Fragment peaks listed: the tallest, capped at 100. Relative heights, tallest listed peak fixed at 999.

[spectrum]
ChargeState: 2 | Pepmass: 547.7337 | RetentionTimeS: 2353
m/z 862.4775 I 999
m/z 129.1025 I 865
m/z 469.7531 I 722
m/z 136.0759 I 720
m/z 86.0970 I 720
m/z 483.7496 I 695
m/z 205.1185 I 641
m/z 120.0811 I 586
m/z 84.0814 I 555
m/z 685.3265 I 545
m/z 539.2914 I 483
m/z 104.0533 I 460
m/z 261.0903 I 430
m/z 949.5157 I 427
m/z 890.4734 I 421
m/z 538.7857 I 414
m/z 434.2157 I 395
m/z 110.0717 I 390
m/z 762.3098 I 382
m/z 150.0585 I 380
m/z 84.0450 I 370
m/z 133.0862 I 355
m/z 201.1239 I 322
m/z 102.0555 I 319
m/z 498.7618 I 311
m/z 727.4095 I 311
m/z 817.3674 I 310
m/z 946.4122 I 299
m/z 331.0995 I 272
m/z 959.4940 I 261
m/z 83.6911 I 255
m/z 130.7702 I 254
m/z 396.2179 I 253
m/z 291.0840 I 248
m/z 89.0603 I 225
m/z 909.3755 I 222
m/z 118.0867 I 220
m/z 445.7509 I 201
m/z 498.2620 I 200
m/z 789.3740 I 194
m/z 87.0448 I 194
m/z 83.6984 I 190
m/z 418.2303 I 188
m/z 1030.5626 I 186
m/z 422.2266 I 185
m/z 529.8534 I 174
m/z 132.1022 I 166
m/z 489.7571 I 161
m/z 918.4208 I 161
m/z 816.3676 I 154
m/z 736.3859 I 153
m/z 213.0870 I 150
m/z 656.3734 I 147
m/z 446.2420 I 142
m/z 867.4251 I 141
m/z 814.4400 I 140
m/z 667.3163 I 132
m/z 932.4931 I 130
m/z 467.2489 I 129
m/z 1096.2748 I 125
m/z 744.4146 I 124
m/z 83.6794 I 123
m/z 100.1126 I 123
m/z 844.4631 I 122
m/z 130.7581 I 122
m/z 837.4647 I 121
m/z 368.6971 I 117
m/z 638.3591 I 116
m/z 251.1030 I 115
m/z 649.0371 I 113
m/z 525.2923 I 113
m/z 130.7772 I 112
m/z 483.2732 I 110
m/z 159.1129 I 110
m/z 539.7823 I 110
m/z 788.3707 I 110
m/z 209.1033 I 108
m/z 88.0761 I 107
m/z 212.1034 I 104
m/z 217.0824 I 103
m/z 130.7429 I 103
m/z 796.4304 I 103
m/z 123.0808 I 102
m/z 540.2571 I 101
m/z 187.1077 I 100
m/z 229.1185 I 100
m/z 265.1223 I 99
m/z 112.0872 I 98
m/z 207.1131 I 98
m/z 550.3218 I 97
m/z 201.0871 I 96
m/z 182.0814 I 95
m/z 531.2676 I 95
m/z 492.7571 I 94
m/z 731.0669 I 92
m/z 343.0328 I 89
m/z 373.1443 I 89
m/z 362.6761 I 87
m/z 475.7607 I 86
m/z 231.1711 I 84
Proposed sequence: SREPSQMEM, probability 90%
Mods: none; Molecular formula: C42H71N13O17S2; Monoisotopic mass: 1093.4532 Da; Precursor mass error: -0.3 ppm; Cleavages seen: 3 of 8; From protein: Protein PRRC2B (PRRC2B, Q5JSZ5); Protein's organism: Homo sapiens; Order not fixed by the main ion series: S1-Q6
Fragment ions: 84.0450 = imm. E-H2O, 102.0555 = imm. E, 104.0533 = imm. M, 112.0872 = imm. R-NH3, 150.0585 = y1, 261.0903 = y2-H2O, 667.3163 = b6-H2O, 685.3265 = b6, 788.3707 = a7, 816.3676 = b7

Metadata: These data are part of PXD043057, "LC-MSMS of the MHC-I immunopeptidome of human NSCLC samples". The specimen is from Homo sapiens. Recorded for this sample: material: lung tumor tissue; clinical group: non-small cell lung carcinoma; extract: MHC class I immunoprecipitation (W6/32), eluted peptides. Was there a digestion step? No, the peptides were measured without protease treatment. Data were collected on orbitrap.